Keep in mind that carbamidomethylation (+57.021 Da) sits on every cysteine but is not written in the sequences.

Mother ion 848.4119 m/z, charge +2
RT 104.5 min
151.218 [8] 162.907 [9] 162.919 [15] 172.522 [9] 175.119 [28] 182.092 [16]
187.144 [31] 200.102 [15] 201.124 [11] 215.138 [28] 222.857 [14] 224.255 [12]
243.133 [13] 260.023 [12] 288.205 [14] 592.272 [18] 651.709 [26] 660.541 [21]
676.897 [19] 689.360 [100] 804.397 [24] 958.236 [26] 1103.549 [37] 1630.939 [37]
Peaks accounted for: 175.119 y_1; 288.205 y_2; 689.360 y_7; 804.397 y_8; 1103.549 y_10; 200.102 b_2; 182.092 b_2-18
ID: QAMYVWIDGTGEGLR
Confidence: 0.90
Alternatives: n/a
Elemental formula: C75H114N20O23S; Theoretical neutral mass: 1694.8086 Da; Explained intensity: 43%; Backbone bonds with an ion: 6 of 14; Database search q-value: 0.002; Order not fixed by the main ion series: Q1-A2, M3-V5, W6-I7, G9-G13

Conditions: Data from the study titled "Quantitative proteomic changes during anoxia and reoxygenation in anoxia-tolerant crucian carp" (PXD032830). The sample: organism: Carassius carassius. The sample was digested using trypsin. Run on Q Exactive.